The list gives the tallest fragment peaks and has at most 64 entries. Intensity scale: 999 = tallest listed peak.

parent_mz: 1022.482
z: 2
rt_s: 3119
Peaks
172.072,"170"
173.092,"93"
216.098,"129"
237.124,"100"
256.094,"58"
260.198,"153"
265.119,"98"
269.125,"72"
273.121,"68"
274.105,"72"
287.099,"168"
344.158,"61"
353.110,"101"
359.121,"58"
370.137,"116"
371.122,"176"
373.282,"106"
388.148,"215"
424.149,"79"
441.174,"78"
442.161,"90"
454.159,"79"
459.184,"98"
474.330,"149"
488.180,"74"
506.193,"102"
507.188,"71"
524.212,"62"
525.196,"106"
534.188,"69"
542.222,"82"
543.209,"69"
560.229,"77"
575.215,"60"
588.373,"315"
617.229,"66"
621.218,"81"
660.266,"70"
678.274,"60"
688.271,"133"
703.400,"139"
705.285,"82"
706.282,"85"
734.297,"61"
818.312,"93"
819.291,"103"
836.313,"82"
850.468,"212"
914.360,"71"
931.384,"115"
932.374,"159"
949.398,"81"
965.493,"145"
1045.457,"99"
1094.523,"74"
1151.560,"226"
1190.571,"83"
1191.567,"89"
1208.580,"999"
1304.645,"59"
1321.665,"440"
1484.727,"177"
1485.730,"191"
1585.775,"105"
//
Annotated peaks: y2 +LK at 260.20, y3 +L at 373.28, y4 +T at 474.33, y5 +N at 588.37, y6 +D at 703.40, y7 +F at 850.47, y8 +D at 965.49, y10 +GE at 1151.56, y11 +G at 1208.58, y12 +L at 1321.67, y13 +Y at 1484.73, y14 +T at 1585.78, b2 +AT at 173.09, b4 +NG at 344.16, b5 +D at 459.18, b6 +T at 560.23, y11-H2O at 1190.57, y12-NH3 at 1304.65, b3-H2O at 269.13, b5-H2O at 441.17, b5-NH3 at 442.16, b6-H2O at 542.22, b6-NH3 at 543.21, b7-H2O at 705.29, internal-NG at 172.07, internal-TN at 216.10, internal-TY-CO at 237.12, internal-GDT-H2O at 256.09, internal-TY at 265.12, internal-TNG at 273.12, internal-GDT at 274.11, internal-NGD at 287.10, internal-GGED at 359.12, internal-TNGD at 388.15, y11-H2O 13C at 1191.57, y13 13C at 1485.73
Sequence: ATNGDTYLGGEDFDNTLLK 99%
Chemical formula: C88H134N22O34 | Matched intensity: 69% | Bond coverage: 14 of 18 | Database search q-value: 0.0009 | Neutral mass: 2042.949 Da | Order taken from the database: A1-T2, N3-G4, G10-E11, L18-K19

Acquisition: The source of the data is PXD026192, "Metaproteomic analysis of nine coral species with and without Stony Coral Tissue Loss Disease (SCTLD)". The sample: organism: Pseudodiploria strigosa; material: coral nubbin (tissue with skeleton). The sample was digested using trypsin. Measured on Orbitrap Fusion Lumos.